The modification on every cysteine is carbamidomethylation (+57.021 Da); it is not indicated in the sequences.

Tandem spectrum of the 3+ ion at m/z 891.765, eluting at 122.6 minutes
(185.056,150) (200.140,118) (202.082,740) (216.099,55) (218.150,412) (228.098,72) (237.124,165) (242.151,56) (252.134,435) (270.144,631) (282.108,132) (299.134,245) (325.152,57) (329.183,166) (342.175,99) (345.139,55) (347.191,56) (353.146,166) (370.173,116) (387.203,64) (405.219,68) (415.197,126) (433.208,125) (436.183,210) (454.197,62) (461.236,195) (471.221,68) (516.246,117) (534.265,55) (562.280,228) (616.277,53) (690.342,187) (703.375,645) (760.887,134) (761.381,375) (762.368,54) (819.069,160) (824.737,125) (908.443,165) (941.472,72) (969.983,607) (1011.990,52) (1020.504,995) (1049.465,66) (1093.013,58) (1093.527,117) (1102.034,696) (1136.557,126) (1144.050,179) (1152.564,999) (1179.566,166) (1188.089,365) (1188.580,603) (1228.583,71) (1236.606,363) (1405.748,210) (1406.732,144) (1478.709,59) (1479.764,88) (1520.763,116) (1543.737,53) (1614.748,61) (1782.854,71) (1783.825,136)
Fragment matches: 185.06 [b2-NH3], 200.14 [y2-H2O], 202.08 [b2], 216.10 [int. TN], 218.15 [y2], 252.13 [int. PAT-H2O], 270.14 [int. PAT], 282.11 [b3-NH3], 299.13 [b3], 329.18 [y3-H2O], 342.18 [a4], 345.14 [int. TNE], 347.19 [y3], 353.15 [b4-NH3], 370.17 [b4], 433.21 [int. PATY], 454.20 [b5-NH3], 461.24 [y4], 471.22 [b5], 562.28 [y5], 616.28 [b6-H2O], 690.34 [y6], 703.38 [y12^2], 760.89 [y13^2], 761.38 [y7], 824.74 [y22^3], 908.44 [y8], 941.47 [y16^2], 969.98 [y17^2], 1011.99 [y18-NH3^2], 1020.50 [y18^2], 1093.53 [y19-NH3^2], 1102.03 [y19^2], 1136.56 [y10], 1144.05 [y20-NH3^2], 1152.56 [y20^2], 1179.57 [y21-NH3^2], 1188.09 [y21^2], 1188.58 [y21^2 isotope], 1228.58 [b22^2], 1236.61 [y22^2], 1405.75 [y12], 1520.76 [y13], 1782.85 [y15]
Candidates: {"SNPATYTGVFDDIRDLFAQTNEAK": "very strong"}
Elemental formula: C117H177N31O41
Calculated mass: 2672.2718 Da
Intensity explained: 86%
Bond coverage: 18 of 23
Taxon: Streptococcus mutans
Precursor neutral mass: 2672.273 Da
Residues whose order the peaks leave open: S1-N2, F10-D11, I13-R14, D15-L16, A23-K24

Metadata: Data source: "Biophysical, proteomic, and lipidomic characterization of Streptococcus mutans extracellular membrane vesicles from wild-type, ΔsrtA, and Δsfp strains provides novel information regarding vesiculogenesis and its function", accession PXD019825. Taxon: Streptococcus mutans serotype C. Recorded for this sample: material: cytoplasmic membrane; medium: Terleckyj defined medium; genotype: sfp deletion. Cleaved with trypsin. The instrument was Q Exactive HF.